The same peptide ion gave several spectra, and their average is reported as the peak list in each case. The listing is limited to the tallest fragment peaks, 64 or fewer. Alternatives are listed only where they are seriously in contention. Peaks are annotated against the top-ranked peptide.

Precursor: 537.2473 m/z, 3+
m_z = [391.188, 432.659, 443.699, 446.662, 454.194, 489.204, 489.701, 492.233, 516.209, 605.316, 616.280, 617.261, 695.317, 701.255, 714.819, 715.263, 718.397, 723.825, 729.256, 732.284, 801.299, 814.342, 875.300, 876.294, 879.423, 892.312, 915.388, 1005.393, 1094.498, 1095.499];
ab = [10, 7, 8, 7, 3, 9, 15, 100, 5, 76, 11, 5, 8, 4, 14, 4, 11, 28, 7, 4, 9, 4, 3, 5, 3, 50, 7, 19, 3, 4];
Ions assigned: 391.188: y(3), 492.233: y(4), 605.316: y(5), 718.397: y(6), 1094.498: y(9), 616.280: y(10) 2+, 695.317: y(12) 2+, 723.825: y(13) 2+, 516.209: b(5), 617.261: b(6), 732.284: b(7), 892.312: b(8), 446.662: b(8) 2+, 1005.393: b(9), 714.819: y(13)-H2O 2+, 1095.499: y(9) iso1
What it could be: {"YGSAHTDC[+57.0215]IITTDR": "99%"}
Chemical formula: C66H104N20O25S
Theoretical neutral mass: 1608.7202 Da
Matched intensity: 80%
Bond coverage: 10 of 13
Order not fixed by the main ion series: S3-A4, T12-R14

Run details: Sample: Zea mays. Fragmentation type: CID.